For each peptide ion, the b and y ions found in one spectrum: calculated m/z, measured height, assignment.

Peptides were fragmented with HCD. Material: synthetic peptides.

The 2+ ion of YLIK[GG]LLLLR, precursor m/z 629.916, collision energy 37
175.1190,25[y1] 277.1547,48[b2] 288.2030,16[y2] 390.2387,3[b3]
401.2871,26[y3] 435.3002,8[y6++] 491.8422,13[y7++] 514.3712,38[y4]
548.3843,2[y8++] 627.4552,79[y5] 632.3766,2[b4] 745.4607,2[b5]
858.5447,2[b6] 869.5931,100[y6] 971.6288,1[b7] 982.6772,94[y7]
1095.7612,12[y8]

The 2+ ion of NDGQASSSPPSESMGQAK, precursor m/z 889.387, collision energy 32
218.1499,4[y2] 230.0771,19[b2] 287.0986,7[b3] 346.2085,1[y3]
403.2299,8[y4] 415.1572,16[b4] 486.1943,12[b5] 516.2449,6[y10++]
534.2704,4[y5] 573.2263,4[b6] 621.3025,13[y6] 750.3451,3[y7]
837.3771,3[y8] 934.4299,14[y9] 1031.4827,100[y10] 1118.5146,23[y11]
1205.5466,19[y12] 1292.5787,26[y13] 1363.6158,19[y14] 1548.6959,1[y16]

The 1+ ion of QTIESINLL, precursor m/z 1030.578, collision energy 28
230.1135,48[b2] 343.1976,42[b3] 472.2402,65[b4] 559.2722,60[b5]
786.3992,66[b7] 899.4833,100[b8]

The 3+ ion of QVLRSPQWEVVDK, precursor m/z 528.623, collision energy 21
147.1128,9[y1] 228.1343,18[b2] 262.1397,9[y2] 341.2057,27[b6++]
361.2082,9[y3] 388.2029,27[y6++] 405.2350,5[b7++] 460.2766,27[y4]
500.7585,14[y8++] 544.2745,9[y9++] 589.3192,50[y5] 622.3251,27[y10++]
678.8671,100[y11++] 681.4042,9[b6] 728.4014,9[y12++] 775.3985,82[y6]
903.4570,5[y7]

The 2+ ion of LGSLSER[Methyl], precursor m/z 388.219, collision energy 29
171.1128,23[b2] 189.1346,15[y1] 258.1448,7[b3] 405.2092,39[y3]
518.2933,15[y4] 605.3253,45[y5] 662.3468,100[y6]

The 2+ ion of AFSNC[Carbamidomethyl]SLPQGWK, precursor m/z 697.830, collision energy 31
147.1128,10[y1] 219.1128,22[b2] 306.1448,4[b3] 333.1921,5[y2]
390.2136,18[y3] 420.1878,3[b4] 488.2395,3[y8++] 518.2722,5[y4]
580.2184,2[b5] 615.3250,100[y5] 728.4090,14[y6] 815.4410,28[y7]
975.4717,20[y8] 1089.5146,10[y9] 1176.5466,23[y10]

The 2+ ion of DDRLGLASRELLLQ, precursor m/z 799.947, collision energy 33
147.0764,6[y1] 231.0612,3[b2] 260.1605,4[y2] 387.1623,10[b3]
492.7647,4[b9++] 500.2463,2[b4] 557.2860,7[b10++] 613.8280,4[b11++]
670.3701,9[b12++] 684.9197,59[y12++] 726.9121,7[b13++] 741.3890,2[b7]
742.4332,100[y13++] 858.5043,2[y7] 929.5414,2[y8] 1099.6470,4[y10]
1212.7311,5[y11]

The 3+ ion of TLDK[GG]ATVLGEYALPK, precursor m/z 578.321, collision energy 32
147.1128,7[y1] 215.1390,21[b2] 244.1656,63[y2] 330.1660,3[b3]
357.2496,12[y3] 428.2867,10[y4] 445.7527,6[y8++] 572.3038,5[b4]
591.3501,17[y5] 643.3409,9[b5] 720.3926,15[y6] 744.3887,17[b6]
745.3985,5[b13++] 777.4141,100[y7] 843.4570,24[b7] 890.4982,39[y8]
956.5411,2[b8] 989.5666,7[y9] 1090.6143,5[y10] 1142.6052,2[b10]
1161.6514,6[y11]

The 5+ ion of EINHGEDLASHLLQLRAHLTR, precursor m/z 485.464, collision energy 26
175.1190,2[y1] 195.1290,2[y3++] 243.1339,1[b2] 276.1666,3[y2]
389.2507,2[y3] 407.5911,2[y10+++] 433.7696,3[y7++] 453.2773,27[y11+++]
482.2880,31[y12+++] 497.7989,9[y8++] 505.9671,100[y13+++] 543.6617,33[y14+++]
554.3409,21[y9++] 582.0041,34[y15+++] 610.8829,24[y10++] 644.0255,8[y17+++]
679.4124,7[y11++] 722.9284,7[y12++] 758.4470,5[y13++]